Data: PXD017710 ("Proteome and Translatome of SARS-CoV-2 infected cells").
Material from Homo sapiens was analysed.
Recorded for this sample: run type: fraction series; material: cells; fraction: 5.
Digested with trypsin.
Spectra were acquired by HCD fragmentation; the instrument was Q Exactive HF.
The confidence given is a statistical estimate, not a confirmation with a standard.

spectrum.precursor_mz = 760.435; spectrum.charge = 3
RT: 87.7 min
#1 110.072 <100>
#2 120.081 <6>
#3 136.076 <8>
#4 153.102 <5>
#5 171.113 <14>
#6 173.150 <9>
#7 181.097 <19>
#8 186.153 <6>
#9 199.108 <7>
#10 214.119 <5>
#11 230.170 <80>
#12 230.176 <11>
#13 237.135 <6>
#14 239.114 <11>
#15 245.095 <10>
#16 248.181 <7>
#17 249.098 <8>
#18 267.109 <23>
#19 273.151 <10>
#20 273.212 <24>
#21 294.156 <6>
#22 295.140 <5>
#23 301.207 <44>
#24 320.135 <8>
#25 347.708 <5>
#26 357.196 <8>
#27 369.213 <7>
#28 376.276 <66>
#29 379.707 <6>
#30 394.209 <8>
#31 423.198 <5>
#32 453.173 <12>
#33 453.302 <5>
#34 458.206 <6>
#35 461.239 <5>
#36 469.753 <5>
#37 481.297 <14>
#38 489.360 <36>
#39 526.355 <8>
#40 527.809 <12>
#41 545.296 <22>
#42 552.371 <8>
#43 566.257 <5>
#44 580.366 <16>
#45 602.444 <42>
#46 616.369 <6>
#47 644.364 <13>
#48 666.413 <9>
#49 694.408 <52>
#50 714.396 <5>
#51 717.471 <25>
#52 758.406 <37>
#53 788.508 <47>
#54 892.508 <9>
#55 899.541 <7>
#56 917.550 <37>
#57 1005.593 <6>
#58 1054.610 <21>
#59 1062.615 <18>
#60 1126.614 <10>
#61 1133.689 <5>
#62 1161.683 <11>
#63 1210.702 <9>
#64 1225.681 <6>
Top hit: (+229.16)-APM(+15.99)VNPTLGVHEADLLK(+229.16)
Chance of being right: 99%
Close rivals: none
Mods: a TMT 6/10/11-plex tag on the N-terminus, oxidation on M3 and a TMT 6/10/11-plex tag on K17; Monoisotopic mass: 2278.2761 Da; Matched intensity: 85%; Species: Homo sapiens; Measured neutral mass: 2278.283 Da
Fragment annotation:
* 376.276 = y1 +K(+229.16)
* 489.360 = y2 +L
* 602.444 = y3 +L
* 717.471 = y4 +D
* 788.508 = y5 +A
* 917.550 = y6 +E
* 1054.610 = y7 +H
* 527.809 = y7(2+)
* 1210.702 = y9 +GV
* 301.207 = b1 +(+229.16)-A
* 545.296 = b3 +PM(+15.99)
* 644.364 = b4 +V
* 758.406 = b5 +N
* 1126.614 = b9
* 1225.681 = b10 +V
* 899.541 = y6-18
* 481.297 = b3-64
* 580.366 = b4-64
* 694.408 = b5-64
* 892.508 = b7-64
* 1005.593 = b8-64
* 1062.615 = b9-64
* 1161.683 = b10-64
* 273.212 = a1
* 616.369 = a4
* 171.113 = internal LG
* 181.097 = internal PT-18
* 199.108 = internal PT
* 214.119 = internal VN
* 237.135 = internal VH
* 239.114 = internal HE-28
* 245.095 = internal PM(+15.99)
* 249.098 = internal HE-18
* 267.109 = internal HE
* 294.156 = internal GVH
* 369.213 = internal PTLG
* 423.198 = internal GVHE
* 453.173 = internal HEAD
* 458.206 = internal PM(+15.99)VN
* 110.072 = imm. H
* 230.170 = whole tag